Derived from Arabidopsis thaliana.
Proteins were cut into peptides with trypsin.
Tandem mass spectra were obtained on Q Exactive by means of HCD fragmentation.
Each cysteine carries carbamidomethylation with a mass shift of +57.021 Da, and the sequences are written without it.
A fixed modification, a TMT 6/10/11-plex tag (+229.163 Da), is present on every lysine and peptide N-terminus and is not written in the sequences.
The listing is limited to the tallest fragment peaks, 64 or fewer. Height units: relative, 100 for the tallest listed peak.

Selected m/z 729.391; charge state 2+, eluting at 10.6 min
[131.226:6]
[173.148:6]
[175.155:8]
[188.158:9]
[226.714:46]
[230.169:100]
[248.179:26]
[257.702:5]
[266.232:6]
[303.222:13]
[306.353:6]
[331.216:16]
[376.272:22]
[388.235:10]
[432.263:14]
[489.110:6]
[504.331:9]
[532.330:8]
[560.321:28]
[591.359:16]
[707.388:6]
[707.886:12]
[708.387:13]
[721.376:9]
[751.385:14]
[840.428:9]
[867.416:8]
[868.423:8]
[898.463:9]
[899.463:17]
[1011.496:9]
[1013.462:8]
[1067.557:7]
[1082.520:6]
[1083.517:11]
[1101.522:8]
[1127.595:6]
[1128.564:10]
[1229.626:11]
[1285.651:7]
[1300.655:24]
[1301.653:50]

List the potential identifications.
* TTQFCSGAK	99%

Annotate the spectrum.
376.27 y(1) +K
504.33 y(3) +GA
591.36 y(4) +S
751.39 y(5) +C
898.46 y(6) +F
331.22 b(1) +T
432.26 b(2) +T
560.32 b(3) +Q
707.39 b(4) +F
867.42 b(5) +C
1082.52 b(8) +SGA
303.22 a(1)
532.33 a(3)
230.17 cleaved tag
868.42 b(5) isotope

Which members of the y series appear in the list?
y1, y3, y4, y5 and y6.